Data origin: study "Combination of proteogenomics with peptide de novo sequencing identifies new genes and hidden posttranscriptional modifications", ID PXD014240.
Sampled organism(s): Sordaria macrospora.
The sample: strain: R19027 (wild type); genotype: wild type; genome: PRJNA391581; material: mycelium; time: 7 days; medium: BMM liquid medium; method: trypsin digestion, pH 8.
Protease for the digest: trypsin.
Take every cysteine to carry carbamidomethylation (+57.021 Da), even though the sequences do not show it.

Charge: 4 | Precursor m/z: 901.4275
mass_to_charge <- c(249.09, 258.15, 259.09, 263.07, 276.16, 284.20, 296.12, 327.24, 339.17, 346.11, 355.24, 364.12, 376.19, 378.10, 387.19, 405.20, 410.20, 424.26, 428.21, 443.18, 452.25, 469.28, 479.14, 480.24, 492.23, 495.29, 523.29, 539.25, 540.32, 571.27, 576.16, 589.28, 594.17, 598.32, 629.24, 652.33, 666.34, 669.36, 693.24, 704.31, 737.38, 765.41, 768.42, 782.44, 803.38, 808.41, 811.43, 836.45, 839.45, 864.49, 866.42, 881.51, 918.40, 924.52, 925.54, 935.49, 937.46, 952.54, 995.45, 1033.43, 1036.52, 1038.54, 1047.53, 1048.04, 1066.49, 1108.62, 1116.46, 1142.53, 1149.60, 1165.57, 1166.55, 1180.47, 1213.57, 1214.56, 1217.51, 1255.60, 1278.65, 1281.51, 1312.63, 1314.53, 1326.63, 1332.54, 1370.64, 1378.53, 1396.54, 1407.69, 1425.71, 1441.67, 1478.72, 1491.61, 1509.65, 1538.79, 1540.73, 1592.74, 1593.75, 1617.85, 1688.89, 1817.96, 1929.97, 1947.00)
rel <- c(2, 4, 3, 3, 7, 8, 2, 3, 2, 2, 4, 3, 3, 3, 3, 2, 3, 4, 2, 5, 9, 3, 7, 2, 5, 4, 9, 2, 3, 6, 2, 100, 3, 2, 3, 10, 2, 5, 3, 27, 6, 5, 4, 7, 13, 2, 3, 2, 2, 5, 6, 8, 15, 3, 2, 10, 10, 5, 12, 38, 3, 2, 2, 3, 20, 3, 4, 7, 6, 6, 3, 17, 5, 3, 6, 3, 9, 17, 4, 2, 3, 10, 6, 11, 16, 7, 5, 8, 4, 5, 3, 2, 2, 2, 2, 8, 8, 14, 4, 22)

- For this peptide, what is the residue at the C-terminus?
  K, lysine.

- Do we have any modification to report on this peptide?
  Yes. Modification(s): oxidation on M24.

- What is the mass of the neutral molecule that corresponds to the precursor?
  3601.681 Da; that is (m/z − 1.00728) times 4.

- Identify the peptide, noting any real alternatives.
  LGLANAELVAPHLGNFAEEFLDTM(+15.99)DDVDPSEEK
Conf.: 99%
Next best: -

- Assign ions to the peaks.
  589.28 y5+, 1033.43 y9+, 704.31 y6+, 1947.00 b19+, 1281.51 y11+, 1180.47 y10+, 1396.54 y12+, 918.40 y8+, 1817.96 b18+, 803.38 y7+, 1378.53 y12-H2O+, 652.33 b7-NH3+, 1332.54 y12-CH4SO+, 523.29 b6-NH3+, 452.25 b5-NH3+, 284.20 b3+, 1441.67 b27-NH3++, 881.51 b9+, 782.44 b8+, 276.16 y2+, 479.14 internal-DTM(+15.99)D, 1217.51 y11-CH4SO+, 571.27 y5-H2O+, 765.41 b8-NH3+, 669.36 b7+, 443.18 internal-PSEE, 1491.61 y13-H2O+, 952.54 b10+, 492.23 y4+, 864.49 b9-NH3+, 258.15 y2-H2O+, 1929.97 b19-NH3+, 355.24 b4+, 378.10 internal-M(+15.99)DD, 387.19 y3-H2O+, 364.12 internal-DTM(+15.99), 540.32 b6+, 376.19 internal-FLD, 263.07 internal-M(+15.99)D, 327.24 a4+, 469.28 b5+, 259.09 internal-EE, 1038.54 b20-H2O++, 1047.53 b20++, 428.21 internal-NAEL, 836.45 b17-NH3++, 666.34 internal-PHLGNF, 405.20 y3+
Further peaks fit a co-eluting peptide: KASEGPLAGILAYTEDEVVSSDM(+15.99)NGNPASSIFDAK [z=4] - 480.24 y4+, 811.43 b9+, 924.52 b10+, 935.49 y9+